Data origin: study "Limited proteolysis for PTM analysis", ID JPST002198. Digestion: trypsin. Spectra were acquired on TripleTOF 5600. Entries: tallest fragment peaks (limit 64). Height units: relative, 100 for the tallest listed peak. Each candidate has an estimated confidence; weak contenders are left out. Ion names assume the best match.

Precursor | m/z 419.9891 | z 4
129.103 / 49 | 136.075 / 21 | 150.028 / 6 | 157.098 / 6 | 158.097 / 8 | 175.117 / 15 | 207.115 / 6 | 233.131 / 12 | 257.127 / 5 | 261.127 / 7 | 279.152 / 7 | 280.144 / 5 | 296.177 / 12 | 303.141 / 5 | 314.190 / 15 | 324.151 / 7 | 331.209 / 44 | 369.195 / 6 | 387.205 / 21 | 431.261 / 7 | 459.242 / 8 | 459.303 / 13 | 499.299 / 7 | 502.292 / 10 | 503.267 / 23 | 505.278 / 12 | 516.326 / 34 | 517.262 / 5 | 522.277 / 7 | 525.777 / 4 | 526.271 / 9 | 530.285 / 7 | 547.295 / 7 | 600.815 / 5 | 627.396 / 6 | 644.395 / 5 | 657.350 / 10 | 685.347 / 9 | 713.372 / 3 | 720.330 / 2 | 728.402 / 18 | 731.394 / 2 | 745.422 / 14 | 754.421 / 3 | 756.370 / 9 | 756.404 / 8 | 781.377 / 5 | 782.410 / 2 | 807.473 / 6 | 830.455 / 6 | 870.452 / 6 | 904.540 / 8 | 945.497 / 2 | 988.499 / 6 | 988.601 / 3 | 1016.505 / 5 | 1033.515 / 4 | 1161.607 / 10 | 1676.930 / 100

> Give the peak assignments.
imm. Y (136.075), y1 (175.117), a2 (207.115), y3 (331.209), b6^2+ (387.205), y4 (459.303), y5-NH3 (499.299), y5 (516.326), b8^2+ (517.262), b4-NH3 (530.285), b10-H2O^2+ (600.815), y6-NH3 (627.396), b6-NH3 (756.370), y7 (807.473), b7 (870.452), y8 (904.540), b8-NH3 (1016.505), b8 (1033.515), b9 (1161.607), p (1676.930)

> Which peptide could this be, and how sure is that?
AYRRPEPYKGKGVR (confidence 99%)